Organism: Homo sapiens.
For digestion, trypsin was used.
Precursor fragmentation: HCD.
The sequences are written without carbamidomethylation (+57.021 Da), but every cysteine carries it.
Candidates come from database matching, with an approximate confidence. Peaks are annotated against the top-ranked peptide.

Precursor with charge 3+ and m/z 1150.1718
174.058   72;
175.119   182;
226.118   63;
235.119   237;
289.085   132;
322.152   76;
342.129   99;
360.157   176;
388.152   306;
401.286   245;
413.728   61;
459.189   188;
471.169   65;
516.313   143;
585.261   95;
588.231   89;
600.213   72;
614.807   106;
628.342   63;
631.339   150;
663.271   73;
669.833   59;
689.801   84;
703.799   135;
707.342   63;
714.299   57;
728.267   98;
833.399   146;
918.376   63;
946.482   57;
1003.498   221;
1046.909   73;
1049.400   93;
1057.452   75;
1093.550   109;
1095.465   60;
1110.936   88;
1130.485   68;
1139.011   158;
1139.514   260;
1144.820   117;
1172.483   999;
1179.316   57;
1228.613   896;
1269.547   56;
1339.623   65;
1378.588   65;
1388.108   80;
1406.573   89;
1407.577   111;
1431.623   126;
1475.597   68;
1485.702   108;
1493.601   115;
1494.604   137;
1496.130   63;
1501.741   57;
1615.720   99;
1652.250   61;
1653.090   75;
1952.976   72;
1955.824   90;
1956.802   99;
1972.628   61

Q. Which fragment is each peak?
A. {"b1": 174.058, "y1": 175.119, "internal QP": 226.118, "internal PH": 235.119, "b2": 289.085, "internal PHS": 322.152, "internal PED": 342.129, "a3": 360.157, "b3": 388.152, "y3": 401.286, "b4": 459.189, "internal PEDE": 471.169, "y4": 516.313, "b5": 588.231, "internal PEDEE": 600.213, "y11++": 614.807, "y5": 631.339, "internal PHSPED": 663.271, "y12-H2O++": 669.833, "b12++": 703.799, "internal PEDEEQ": 728.267, "y7": 833.399, "y8": 946.482, "y9": 1003.498, "b18++": 1046.909, "b9": 1057.452, "b19++": 1110.936, "y20-NH3++": 1130.485, "y20++": 1139.011, "y20++ isotope": 1139.514, "b10": 1172.483, "y11": 1228.613, "b11": 1269.547, "b13-H2O": 1475.597, "y13": 1485.702}

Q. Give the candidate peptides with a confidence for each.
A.
- [Acetyl]-MDVAESPERDPHSPEDEEQPQGLSDDDILR (confidence 99%)

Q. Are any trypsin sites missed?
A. 1, after R9.

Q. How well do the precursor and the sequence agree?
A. The expected m/z is 1150.1742, making the error -2.1 ppm.

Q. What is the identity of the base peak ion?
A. mz=1172.483; ion=b10; description=the first 10 residues (MDVAESPERD), charge 1+

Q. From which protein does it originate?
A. Zinc finger CCCH domain-containing protein 18 (ZC3H18, Q86VM9), residues 1 to 30.